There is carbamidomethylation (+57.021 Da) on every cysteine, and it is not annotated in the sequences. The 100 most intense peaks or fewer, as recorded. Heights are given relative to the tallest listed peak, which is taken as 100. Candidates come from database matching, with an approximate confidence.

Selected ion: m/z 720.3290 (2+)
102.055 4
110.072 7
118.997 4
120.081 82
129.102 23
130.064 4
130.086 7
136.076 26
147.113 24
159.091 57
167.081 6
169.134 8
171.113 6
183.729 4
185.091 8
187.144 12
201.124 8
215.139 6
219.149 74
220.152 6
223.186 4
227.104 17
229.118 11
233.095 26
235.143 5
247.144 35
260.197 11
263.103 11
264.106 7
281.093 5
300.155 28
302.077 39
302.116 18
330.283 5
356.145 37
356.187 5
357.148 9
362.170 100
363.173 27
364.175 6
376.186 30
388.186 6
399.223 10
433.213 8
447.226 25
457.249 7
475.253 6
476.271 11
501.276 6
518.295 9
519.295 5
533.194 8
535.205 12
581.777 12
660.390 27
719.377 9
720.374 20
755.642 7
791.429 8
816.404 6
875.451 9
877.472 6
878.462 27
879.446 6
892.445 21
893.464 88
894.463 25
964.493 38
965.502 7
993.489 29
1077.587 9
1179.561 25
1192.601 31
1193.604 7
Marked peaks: 159.091: imm W | 993.489: y9 | 300.155: int. ALD | 660.390: y6 | 878.462: y8 | 233.095: a2 | 1179.561: y10 | 147.113: y1 | 129.102: y1-H2O | 581.777: y10-NH3(2+) | 260.197: y2 | 476.271: y4 | 791.429: y7 | 130.086: y1-NH3 | 102.055: a1
Match: EMWDSMALDTLK
Confidence: very high
Other candidates: none
Modifications: none
Theoretical neutral mass: 1438.6472 Da
Precursor error: -2.6 ppm
Matched intensity: 24%
Cleavages seen: 8 of 11
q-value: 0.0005

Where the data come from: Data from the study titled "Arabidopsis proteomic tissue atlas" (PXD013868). Organism(s): Arabidopsis thaliana. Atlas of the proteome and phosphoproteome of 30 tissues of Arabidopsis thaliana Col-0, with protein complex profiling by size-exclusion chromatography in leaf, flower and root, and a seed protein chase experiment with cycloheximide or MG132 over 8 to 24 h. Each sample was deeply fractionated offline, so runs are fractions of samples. Experimental condition: strain: Columbia-0; genotype: wild type. Protein cleavage by trypsin. Instrument used: Q Exactive HF. Fragmentation used: HCD.